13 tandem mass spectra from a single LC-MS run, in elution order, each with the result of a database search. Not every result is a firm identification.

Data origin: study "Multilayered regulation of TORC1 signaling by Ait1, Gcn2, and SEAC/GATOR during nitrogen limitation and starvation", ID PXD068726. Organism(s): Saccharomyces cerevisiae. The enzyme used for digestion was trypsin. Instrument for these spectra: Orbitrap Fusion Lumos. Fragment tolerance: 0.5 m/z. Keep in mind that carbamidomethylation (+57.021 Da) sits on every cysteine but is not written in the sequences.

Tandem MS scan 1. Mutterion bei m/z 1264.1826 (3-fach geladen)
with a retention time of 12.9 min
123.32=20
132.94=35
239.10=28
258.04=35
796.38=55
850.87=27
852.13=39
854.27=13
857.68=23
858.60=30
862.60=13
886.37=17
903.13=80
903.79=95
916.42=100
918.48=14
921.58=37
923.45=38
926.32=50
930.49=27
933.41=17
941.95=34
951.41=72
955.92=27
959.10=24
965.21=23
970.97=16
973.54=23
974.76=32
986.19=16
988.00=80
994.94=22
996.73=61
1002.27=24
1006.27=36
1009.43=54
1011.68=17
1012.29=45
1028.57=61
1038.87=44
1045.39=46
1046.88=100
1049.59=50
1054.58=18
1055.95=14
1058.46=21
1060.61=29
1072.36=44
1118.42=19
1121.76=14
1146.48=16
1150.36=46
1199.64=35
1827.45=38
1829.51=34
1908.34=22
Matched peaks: no ion series assigned
Match: no peptide assigned
Precursor neutral mass: 3789.526 Da

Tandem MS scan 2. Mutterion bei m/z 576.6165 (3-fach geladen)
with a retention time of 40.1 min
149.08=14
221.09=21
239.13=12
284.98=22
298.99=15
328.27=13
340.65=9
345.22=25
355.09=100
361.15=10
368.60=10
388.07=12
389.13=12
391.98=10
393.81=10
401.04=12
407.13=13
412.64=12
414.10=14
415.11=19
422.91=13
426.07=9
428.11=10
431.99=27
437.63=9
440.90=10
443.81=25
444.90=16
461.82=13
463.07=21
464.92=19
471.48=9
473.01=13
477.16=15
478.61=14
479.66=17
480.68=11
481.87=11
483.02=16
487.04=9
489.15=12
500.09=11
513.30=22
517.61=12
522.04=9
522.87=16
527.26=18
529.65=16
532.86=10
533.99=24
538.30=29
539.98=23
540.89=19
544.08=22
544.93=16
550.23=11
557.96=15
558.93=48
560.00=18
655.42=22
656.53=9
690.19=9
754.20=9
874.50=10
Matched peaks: no ion series assigned
Match: unidentified
Precursor neutral mass: 1726.828 Da

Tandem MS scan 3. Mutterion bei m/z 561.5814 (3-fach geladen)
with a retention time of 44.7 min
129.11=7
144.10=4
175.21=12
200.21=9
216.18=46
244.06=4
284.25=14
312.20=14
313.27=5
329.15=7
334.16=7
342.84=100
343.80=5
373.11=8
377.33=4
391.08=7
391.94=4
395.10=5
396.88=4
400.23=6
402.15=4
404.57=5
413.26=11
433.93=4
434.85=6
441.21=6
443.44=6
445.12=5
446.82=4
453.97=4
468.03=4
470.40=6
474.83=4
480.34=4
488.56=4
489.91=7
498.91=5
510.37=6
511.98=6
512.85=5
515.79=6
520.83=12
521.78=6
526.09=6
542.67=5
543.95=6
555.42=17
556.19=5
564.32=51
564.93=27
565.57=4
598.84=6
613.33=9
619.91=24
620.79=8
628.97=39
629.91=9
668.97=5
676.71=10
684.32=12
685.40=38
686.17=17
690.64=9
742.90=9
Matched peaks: no ion series assigned
Match: none found
Precursor neutral mass: 1681.722 Da

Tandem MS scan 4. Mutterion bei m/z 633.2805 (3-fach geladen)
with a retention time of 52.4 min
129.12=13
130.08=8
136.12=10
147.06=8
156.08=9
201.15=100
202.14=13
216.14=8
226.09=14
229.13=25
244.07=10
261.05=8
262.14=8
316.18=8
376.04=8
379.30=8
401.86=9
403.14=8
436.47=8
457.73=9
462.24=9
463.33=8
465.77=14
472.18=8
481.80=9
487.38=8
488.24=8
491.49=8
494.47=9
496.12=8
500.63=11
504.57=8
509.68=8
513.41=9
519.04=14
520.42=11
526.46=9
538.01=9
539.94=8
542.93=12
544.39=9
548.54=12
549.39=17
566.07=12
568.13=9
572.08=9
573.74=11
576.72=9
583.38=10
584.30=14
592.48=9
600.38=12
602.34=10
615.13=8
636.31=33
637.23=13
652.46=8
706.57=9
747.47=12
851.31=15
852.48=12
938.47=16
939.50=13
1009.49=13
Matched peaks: no ion series assigned
Match: unassigned
Precursor neutral mass: 1896.820 Da

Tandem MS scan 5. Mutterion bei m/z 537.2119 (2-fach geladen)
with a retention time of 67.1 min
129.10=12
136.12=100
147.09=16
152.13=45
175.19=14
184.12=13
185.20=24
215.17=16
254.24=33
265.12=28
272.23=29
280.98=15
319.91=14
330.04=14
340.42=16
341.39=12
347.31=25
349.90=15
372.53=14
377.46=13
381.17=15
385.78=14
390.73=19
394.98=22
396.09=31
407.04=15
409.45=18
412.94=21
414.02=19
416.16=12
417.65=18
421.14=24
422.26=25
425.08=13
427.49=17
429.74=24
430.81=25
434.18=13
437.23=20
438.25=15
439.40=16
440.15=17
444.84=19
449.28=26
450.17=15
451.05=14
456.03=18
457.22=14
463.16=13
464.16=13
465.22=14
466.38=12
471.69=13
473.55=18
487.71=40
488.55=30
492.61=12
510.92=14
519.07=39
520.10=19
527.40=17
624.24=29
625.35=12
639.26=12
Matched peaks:
mz,ion
175.19,y1
272.23,y2
439.40,y3
185.20,b2
449.28,b4
527.40,y5-98
254.24,b3-98 or y2-18
Match: SPS(ph)PSVS(ph)PR (confidence 0.75); S(ph)PSPSVS(ph)PR (confidence 0.05)
Protein match: Uncharacterized protein YML119W (YML119W, Q03208); Species: Saccharomyces cerevisiae; Precursor neutral mass: 1072.409 Da

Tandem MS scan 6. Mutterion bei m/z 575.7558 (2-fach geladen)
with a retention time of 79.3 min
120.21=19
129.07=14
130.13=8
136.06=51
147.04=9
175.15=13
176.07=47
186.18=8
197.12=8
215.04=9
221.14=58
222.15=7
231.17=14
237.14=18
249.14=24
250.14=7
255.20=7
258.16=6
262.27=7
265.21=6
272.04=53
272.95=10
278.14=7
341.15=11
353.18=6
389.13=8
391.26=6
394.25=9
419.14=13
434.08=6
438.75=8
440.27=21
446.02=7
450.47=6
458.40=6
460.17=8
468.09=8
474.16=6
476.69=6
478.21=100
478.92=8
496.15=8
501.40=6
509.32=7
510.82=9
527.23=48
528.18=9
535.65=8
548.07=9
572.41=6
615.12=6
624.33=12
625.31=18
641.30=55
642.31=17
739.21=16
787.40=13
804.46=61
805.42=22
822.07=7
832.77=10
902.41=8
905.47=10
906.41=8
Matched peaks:
mz,ion
175.15,y1
272.04,y2
625.31,y5
739.21,y6
902.41,y7
249.14,b2
255.20,y2-17
341.15,y3-98
440.27,y4-98
641.30,y6-98
804.46,y7-98
905.47,y8-98
231.17,b2-18
394.25,b3-18
509.32,b4-17
221.14,a2
527.23,precursor-98^2
136.06,Y immonium
642.31,y6-98 isotope
805.42,y7-98 isotope
Match: FTYNSVS(ph)PR (confidence 0.95); FTYNS(ph)VSPR (confidence 0.05)
Modifications: phosphorylation on S7; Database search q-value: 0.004; Protein match: Restriction of telomere capping protein 1 (RTC1, Q08281); Species: Saccharomyces cerevisiae; Precursor neutral mass: 1149.497 Da

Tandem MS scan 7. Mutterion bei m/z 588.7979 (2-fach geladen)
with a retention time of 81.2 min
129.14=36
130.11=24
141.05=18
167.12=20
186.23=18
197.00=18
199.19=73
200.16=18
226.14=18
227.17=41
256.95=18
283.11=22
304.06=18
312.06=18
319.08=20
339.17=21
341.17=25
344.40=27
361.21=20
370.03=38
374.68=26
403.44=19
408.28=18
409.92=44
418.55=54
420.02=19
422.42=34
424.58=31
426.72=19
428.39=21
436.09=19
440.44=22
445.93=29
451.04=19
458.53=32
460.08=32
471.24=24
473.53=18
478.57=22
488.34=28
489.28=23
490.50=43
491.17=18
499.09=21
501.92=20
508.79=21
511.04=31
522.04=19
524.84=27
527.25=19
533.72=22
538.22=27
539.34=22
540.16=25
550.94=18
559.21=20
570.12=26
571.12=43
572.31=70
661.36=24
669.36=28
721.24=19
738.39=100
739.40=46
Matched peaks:
mz,ion
361.21,y3
572.31,y5
418.55,y7^2
227.17,b2
341.17,b3
738.39,y7-98
199.19,a2
370.03,y6^2 or y7-98^2
Match: LLNPS(ph)PNSVR (confidence 0.60)
Precursor neutral mass: 1175.581 Da

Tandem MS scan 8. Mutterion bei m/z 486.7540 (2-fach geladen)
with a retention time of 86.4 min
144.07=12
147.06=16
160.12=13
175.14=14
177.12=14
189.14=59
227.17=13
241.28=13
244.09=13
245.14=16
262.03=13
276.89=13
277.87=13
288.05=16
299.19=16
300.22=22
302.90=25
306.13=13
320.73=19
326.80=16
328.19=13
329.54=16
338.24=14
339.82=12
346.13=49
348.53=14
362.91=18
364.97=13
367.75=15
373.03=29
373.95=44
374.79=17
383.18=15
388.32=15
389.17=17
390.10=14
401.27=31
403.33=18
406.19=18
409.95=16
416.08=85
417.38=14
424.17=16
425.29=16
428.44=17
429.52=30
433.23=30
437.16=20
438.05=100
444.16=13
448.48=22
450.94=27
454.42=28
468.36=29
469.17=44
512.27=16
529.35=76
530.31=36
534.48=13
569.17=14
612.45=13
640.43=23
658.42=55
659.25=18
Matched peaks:
mz,ion
147.06,y1
529.35,y4
658.42,y5
444.16,b3
346.13,b3-98
416.08,y3 or a3
438.05,precursor-98^2
659.25,y5 isotope
Match: S(ph)FELLRK (confidence 0.90)
Modifications: phosphorylation on S1; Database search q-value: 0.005; Protein match: Inheritance of peroxisomes protein 2 (INP2, Q03824); Species: Saccharomyces cerevisiae; Precursor neutral mass: 971.493 Da

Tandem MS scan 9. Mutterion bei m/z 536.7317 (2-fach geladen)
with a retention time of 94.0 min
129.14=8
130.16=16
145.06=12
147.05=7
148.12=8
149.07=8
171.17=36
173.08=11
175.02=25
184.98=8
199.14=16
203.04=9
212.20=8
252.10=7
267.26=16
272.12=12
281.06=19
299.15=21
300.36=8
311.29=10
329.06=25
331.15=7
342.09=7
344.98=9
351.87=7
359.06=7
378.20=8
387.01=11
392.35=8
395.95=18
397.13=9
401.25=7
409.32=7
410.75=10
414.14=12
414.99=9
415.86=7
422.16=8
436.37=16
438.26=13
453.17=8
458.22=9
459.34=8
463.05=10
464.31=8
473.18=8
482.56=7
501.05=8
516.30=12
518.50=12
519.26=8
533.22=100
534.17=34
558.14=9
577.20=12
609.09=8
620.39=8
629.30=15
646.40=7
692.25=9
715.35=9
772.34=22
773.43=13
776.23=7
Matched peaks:
mz,ion
436.37,y3
533.22,y4
267.26,y4^2
646.40,y5
203.04,b2
272.12,y2-17
629.30,y5-17
715.35,y6-98
772.34,y7-98
184.98,b2-18
329.06,b4-98
175.02,y1 or a2
534.17,y4 isotope
773.43,y7-98 isotope
Match: DSGS(ph)LPFNR (confidence 0.90); DS(ph)GSLPFNR (confidence 0.05)
Modifications: phosphorylation on S4; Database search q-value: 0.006; Protein match: Vacuole morphology and inheritance protein 14 (VAC14, Q06708); Species: Saccharomyces cerevisiae; Precursor neutral mass: 1071.449 Da

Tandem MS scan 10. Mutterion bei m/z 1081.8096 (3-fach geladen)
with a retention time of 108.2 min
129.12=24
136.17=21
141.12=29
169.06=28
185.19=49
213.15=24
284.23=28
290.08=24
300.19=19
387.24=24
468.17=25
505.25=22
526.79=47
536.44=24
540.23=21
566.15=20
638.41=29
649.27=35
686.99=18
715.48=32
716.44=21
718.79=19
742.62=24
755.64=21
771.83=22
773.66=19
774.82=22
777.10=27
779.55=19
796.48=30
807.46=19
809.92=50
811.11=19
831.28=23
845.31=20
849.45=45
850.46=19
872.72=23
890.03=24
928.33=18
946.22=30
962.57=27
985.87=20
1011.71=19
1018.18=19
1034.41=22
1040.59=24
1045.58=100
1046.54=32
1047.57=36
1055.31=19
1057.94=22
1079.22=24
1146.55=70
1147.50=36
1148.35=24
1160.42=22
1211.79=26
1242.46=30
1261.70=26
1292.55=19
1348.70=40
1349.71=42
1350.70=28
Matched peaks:
mz,ion
290.08,y2
649.27,y6
849.45,y8
1045.58,y10
1146.55,y11
1261.70,y12
1348.70,y13
213.15,b2
387.24,y3-17
774.82,b14-98^2
1040.59,b18-18^2
1292.55,b24-98^2
185.19,a2
136.17,Y immonium
850.46,y8 isotope
1046.54,y10 isotope
1147.50,y11 isotope
Match: LVPADSDEEEYETS(ph)HISDTPVSLSSANDR (confidence 0.40); LVPADSDEEEYET(ph)SHISDTPVSLSSANDR (confidence 0.20); LVPADS(ph)DEEEYETSHISDTPVSLSSANDR (confidence 0.15); LVPADSDEEEY(ph)ETSHISDTPVSLSSANDR (confidence 0.15)
Protein match: DNA repair protein RAD7 (RAD7, P06779); Species: Saccharomyces cerevisiae; Precursor neutral mass: 3242.407 Da

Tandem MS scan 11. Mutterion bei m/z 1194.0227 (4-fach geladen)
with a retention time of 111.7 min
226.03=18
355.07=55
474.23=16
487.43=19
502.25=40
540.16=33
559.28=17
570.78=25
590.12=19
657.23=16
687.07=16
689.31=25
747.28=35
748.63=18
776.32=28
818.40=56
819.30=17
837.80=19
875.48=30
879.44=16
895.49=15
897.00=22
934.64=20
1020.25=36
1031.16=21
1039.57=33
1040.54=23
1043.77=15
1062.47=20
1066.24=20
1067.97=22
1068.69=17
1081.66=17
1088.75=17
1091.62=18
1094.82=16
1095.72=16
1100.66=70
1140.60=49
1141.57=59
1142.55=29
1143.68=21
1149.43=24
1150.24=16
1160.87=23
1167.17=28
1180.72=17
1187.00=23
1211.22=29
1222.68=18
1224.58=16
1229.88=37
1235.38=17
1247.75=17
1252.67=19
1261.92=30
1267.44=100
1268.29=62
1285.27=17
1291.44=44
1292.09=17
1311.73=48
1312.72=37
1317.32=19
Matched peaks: no ion series assigned
Match: unidentified
Precursor neutral mass: 4772.062 Da

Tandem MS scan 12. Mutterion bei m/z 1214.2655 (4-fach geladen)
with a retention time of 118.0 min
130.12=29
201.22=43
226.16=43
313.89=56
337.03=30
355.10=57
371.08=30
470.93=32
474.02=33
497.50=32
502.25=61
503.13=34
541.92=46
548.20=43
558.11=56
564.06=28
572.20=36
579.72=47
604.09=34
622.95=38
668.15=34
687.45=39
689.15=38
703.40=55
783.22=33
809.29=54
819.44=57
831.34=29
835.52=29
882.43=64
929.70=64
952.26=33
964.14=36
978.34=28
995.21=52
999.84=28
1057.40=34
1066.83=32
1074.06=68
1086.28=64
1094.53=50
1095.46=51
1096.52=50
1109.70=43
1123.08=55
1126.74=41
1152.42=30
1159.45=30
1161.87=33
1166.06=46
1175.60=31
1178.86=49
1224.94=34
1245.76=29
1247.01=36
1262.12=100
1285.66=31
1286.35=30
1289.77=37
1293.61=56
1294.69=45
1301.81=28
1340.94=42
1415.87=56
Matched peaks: no ion series assigned
Match: none found
Precursor neutral mass: 4853.033 Da

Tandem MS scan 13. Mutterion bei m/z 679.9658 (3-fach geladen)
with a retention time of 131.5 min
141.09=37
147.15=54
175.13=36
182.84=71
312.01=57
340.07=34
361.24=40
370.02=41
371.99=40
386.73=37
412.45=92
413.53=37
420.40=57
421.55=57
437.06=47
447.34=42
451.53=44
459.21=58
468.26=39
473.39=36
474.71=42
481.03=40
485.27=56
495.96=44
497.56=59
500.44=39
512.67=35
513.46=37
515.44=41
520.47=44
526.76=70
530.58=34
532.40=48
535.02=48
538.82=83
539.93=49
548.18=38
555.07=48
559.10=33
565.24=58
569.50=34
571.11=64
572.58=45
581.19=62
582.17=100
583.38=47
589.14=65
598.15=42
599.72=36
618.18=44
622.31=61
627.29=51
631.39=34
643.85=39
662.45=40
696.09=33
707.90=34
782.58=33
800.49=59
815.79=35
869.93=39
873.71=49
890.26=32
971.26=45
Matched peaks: no ion series assigned
Match: unidentified
Precursor neutral mass: 2036.876 Da